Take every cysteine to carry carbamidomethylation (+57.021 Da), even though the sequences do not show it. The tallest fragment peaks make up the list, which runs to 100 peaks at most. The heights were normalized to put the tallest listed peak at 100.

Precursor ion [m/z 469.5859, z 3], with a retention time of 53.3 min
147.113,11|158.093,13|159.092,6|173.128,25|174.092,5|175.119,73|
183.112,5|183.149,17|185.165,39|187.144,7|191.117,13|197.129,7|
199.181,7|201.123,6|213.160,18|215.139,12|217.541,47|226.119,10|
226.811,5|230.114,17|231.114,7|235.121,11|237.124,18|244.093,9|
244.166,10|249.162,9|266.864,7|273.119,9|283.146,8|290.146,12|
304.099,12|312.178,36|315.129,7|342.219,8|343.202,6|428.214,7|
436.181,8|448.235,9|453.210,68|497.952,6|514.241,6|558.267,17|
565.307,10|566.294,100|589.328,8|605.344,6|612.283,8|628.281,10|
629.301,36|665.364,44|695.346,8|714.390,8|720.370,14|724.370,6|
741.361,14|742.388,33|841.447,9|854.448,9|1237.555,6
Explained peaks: 175.12 -> y1 +R, 290.15 -> y2 +D, 453.21 -> y3 +Y, 566.29 -> y4 +L, 665.36 -> y5 +V, 158.09 -> b2 2+ +KW, 558.27 -> b4 +NE, 629.30 -> b5 +A, 742.39 -> b6 +L, 273.12 -> y2-NH3, 436.18 -> y3-NH3, 612.28 -> b5-NH3, 724.37 -> b6-H2O, 714.39 -> a6, 185.17 -> LV-CO internal, 213.16 -> LV internal, 244.09 -> NE internal, 315.13 -> NEA internal, 428.21 -> NEAL internal, 159.09 -> imm W
First choice: KWNEALVLYDR
Certainty: confident, 99%
PTMs: none
Formula: C65H99N17O18
Monoisotopic mass: 1405.7354 Da
Bonds covered: 8 of 10
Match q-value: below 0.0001
Observed mass: 1405.736 Da
Stretches of unproven order: K1-W2, N3-E4

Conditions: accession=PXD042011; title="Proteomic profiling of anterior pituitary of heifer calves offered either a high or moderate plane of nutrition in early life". The sample originates from Bos taurus. Sample conditions: material: anterior pituitary; treatment: high plane of nutrition; time: 21 weeks of age. Protease used: trypsin. Instrument used: Q Exactive HF. Fragmentation used: HCD.